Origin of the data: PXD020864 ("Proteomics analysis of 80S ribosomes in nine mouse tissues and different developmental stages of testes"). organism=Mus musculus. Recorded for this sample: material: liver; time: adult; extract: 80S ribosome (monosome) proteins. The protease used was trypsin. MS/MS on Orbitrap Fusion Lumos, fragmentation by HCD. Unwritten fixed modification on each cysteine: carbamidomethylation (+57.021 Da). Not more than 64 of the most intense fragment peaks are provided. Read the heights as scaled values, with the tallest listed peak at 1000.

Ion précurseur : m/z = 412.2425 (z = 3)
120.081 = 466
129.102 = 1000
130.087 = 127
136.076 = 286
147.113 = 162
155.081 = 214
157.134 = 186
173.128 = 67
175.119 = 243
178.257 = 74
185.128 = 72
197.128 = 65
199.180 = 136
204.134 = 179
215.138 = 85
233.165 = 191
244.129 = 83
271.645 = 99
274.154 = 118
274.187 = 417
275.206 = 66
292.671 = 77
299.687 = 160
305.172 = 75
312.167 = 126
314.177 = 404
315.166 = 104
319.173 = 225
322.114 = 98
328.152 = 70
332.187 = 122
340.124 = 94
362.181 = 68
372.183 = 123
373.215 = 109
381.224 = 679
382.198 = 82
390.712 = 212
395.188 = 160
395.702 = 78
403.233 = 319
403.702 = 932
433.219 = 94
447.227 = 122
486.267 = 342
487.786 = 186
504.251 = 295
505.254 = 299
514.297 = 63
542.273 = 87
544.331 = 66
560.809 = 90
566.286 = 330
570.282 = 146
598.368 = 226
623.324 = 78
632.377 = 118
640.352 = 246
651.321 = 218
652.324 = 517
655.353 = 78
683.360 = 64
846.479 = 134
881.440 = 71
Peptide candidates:
#1 FLKDVTQQKK | 0.99
Modifications: none
Mass error: -2.0 ppm
Share of listed intensity explained: 24%
Cleavages seen: 6 of 9
Assigned peaks:
120.081	F immonium
129.102	y1-H2O
130.087	y1-NH3
147.113	y1
233.165	a2
244.129	b4-NH3++
275.206	y2
486.267	b4-H2O
487.786	y8++
514.297	y4-NH3
544.331	y9++
632.377	y5
846.479	y7